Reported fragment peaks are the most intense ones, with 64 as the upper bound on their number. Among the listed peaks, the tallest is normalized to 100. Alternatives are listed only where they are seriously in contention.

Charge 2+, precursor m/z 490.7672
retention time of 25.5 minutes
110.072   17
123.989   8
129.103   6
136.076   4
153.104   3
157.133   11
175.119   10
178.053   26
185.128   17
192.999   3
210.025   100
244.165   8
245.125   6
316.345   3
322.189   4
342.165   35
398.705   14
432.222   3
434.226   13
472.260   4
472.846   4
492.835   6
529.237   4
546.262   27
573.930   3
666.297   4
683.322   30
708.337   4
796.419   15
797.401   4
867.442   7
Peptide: IALHNQER - 99%
Explained intensity: 49% | Measured neutral mass: 979.520 Da | Order not fixed by the main ion series: Q6-E7
Assigned peaks: 175.119 = y1+; 432.222 = y3+; 546.262 = y4+; 683.322 = y5+; 342.165 = y5++; 398.705 = y6++; 867.442 = y7+; 434.226 = y7++; 185.128 = b2+; 529.237 = y4-NH3+; 666.297 = y5-NH3+; 157.133 = a2+; 322.189 = internal ALH; 110.072 = Imm-H

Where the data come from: Proteins were digested with trypsin. Acquired on Q Exactive with HCD.